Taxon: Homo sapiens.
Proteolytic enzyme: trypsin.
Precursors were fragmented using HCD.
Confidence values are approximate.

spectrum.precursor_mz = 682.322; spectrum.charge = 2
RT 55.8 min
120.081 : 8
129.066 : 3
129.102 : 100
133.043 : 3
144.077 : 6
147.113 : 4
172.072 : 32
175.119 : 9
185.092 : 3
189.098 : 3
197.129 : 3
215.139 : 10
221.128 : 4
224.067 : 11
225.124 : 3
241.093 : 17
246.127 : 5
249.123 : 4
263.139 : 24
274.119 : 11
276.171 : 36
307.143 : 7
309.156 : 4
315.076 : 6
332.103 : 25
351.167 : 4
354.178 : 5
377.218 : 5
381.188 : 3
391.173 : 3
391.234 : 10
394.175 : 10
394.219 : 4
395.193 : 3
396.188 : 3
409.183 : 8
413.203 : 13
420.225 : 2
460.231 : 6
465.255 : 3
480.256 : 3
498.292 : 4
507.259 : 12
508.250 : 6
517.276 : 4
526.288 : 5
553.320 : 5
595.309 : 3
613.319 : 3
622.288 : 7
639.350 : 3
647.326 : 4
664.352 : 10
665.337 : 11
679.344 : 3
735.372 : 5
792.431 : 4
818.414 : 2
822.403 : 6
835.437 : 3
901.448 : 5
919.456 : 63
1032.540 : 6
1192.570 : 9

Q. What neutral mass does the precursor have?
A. Neutral mass: 1362.629 Da; formula: (m/z − 1.00728) × 2.

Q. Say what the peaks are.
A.
mz,ion
147.113,y1 +K
307.143,y2 +C[Carbamidomethyl]
394.175,y3 +S
507.259,y4 +L
622.288,y5 +D
735.372,y6 +L
822.403,y7 +S
919.456,y8 +P
460.231,y8^2+
1032.540,y9 +L
1192.570,y10 +C[Carbamidomethyl]
172.072,b1 +[Carbamyl]-Q
332.103,b2 +C[Carbamidomethyl]
129.102,y1-H2O
901.448,y8-H2O
315.076,b2-NH3
144.077,a1
413.203,internal-PSLD
526.288,internal-PSLDL
613.319,internal-PSLDLS
133.043,immonium C(cam)

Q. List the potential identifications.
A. [Carbamyl]-QC[Carbamidomethyl]LPSLDLSC[Carbamidomethyl]K [confident]

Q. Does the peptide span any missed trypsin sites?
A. Count: 0.

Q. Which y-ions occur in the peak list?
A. y1, y2, y3, y4, y5, y6, y7, y8, y9 and y10.